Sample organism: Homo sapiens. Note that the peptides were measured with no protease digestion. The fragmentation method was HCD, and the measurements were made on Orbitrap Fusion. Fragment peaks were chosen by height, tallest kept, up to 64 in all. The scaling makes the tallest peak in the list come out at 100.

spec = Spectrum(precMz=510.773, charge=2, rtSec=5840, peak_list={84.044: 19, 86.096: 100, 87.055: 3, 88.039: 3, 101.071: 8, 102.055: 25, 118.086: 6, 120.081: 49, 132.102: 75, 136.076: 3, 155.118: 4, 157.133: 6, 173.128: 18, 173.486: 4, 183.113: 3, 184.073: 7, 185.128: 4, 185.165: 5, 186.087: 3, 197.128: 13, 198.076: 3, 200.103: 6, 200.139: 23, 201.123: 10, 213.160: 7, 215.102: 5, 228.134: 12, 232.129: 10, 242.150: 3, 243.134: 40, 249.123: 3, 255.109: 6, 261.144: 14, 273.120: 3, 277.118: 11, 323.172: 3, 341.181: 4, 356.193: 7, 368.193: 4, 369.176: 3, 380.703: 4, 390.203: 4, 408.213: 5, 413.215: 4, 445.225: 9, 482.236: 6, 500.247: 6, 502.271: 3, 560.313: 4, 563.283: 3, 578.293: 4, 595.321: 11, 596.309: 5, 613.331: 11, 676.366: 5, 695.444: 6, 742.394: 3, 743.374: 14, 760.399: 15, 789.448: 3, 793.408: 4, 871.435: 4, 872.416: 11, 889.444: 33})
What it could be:
#1 NIQGSLFEL, probability 0.99
PTMs: none; Chemical formula: C46H73N11O15; Calculated mass: 1019.5288 Da; Bond coverage: 7 of 8; Species: Homo sapiens; Stretches of unproven order: N1-I2
Peak annotations:
- Imm-L/I, 86.096
- y1, 132.102
- Imm-F, 120.081
- y2-H2O, 243.134
- b8, 889.444
- Imm-E, 102.055
- a2, 200.139
- Imm-E-H2O, 84.044
- internal-SL-CO, 173.128
- b7, 760.399
- b7-NH3, 743.374
- y2, 261.144
- b2, 228.134
- b6-H2O, 595.321
- b8-NH3, 872.416
- internal-FE, 277.118
- b6, 613.331
- internal-SL, 201.123
- Imm-Q, 101.071
- b3, 356.193
- internal-QGS-H2O, 255.109
- b5, 500.247
- b5-H2O, 482.236
- b6-NH3, 596.309
- y3, 408.213
- b8-H2O, 871.435
- y7, 793.408
- b4, 413.215
- y3-H2O, 390.203
- internal-SL-H2O, 183.113
- internal-IQ, 242.150
- internal-FE-CO, 249.123
- a1, 87.055
- internal-QGS, 273.120
- b7-H2O, 742.394
- internal-QG, 186.087